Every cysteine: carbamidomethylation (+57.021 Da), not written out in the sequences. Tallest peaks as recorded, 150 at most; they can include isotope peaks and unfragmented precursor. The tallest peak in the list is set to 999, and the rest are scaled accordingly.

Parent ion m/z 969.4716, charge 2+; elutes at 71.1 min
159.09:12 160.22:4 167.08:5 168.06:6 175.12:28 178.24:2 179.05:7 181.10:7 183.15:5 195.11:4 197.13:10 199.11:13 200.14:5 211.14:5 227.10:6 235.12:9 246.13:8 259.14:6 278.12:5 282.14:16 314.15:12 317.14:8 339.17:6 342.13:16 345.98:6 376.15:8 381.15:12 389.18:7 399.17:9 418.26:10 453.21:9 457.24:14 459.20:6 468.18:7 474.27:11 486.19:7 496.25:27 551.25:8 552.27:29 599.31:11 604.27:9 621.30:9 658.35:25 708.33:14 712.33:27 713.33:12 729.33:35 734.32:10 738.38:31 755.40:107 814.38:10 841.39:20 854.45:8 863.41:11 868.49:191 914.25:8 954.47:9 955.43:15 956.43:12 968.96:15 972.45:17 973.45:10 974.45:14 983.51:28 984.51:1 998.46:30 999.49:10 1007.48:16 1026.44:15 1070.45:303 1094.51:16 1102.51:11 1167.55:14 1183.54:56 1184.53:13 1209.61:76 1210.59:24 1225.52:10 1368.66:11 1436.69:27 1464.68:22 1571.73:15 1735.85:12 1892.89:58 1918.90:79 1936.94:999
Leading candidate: (pyro)-QTWSSRPEDLPPSPTTR
Match confidence: very likely, 90%
Mods: cyclisation to pyroglutamate on the N-terminus; Share of listed intensity explained: 36%; Cleavages seen: 8 of 16
Identified fragments:
m/z 1070.45: b9
m/z 868.49: y8
m/z 755.40: y7
m/z 1209.61: y11
m/z 1183.54: b10
m/z 729.33: b6
m/z 738.38: y7-17
m/z 175.12: y1
m/z 983.51: y9
m/z 658.35: y6
m/z 1464.68: b13
m/z 282.14: internal PPS
m/z 342.13: internal PED
m/z 955.43: b8
m/z 457.24: y4-17
m/z 1184.53: b10 isotope
m/z 159.09: Imm-W
m/z 381.15: b3-18
m/z 474.27: y4
m/z 399.17: b3
m/z 468.18: b4-18
m/z 259.14: y2-17
m/z 984.51: y9 isotope

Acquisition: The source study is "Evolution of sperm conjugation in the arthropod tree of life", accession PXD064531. Sample conditions: organism: Cuerna striata; material: spermatostyles (pooled from several males); extract: SDS-PAGE gel slice, in-gel tryptic digest; fraction: gel slice 2. Cleavage enzyme: trypsin. Measured on Orbitrap Fusion Lumos.